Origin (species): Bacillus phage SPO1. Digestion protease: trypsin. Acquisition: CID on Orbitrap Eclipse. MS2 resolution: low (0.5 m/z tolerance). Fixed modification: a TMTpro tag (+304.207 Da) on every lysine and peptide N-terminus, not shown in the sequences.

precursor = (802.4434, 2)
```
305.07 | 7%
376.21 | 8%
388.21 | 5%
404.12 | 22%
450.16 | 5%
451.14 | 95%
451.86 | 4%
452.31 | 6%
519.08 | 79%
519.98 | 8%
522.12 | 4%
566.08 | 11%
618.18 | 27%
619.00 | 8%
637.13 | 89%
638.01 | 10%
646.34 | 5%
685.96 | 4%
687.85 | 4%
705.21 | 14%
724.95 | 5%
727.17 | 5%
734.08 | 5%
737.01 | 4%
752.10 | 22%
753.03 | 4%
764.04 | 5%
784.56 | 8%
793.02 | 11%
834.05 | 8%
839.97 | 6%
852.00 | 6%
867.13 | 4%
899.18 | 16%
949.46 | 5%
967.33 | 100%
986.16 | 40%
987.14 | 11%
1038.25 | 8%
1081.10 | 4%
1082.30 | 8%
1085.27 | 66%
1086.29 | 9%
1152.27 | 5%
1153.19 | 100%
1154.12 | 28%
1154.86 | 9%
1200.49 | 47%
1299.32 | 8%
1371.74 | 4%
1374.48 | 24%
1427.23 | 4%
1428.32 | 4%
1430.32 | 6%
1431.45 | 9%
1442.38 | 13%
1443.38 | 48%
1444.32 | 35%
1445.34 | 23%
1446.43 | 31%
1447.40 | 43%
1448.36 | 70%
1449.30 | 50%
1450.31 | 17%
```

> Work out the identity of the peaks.
451.14 = y1 | 566.08 = y2 | 637.13 = y3 | 752.10 = y4 | 899.18 = y5 | 450.16 = y5++ | 986.16 = y6 | 1085.27 = y7 | 1200.49 = y8 | 404.12 = b1 | 519.08 = b2 | 618.18 = b3 | 705.21 = b4 | 967.33 = b6 | 1038.25 = b7 | 1153.19 = b8 | 734.08 = y4-H2O | 949.46 = b6-H2O | 376.21 = a1 | 793.02 = p-H2O++ | 519.98 = b2 13C | 619.00 = b3 13C | 638.01 = y3 13C | 753.03 = y4 13C | 987.14 = y6 13C | 1086.29 = y7 13C | 1154.12 = b8 13C

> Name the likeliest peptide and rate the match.
1) VDVSFDADK (prob. 99%)

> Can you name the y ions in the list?
y1, y2, y3, y4, y5, y6, y7 and y8.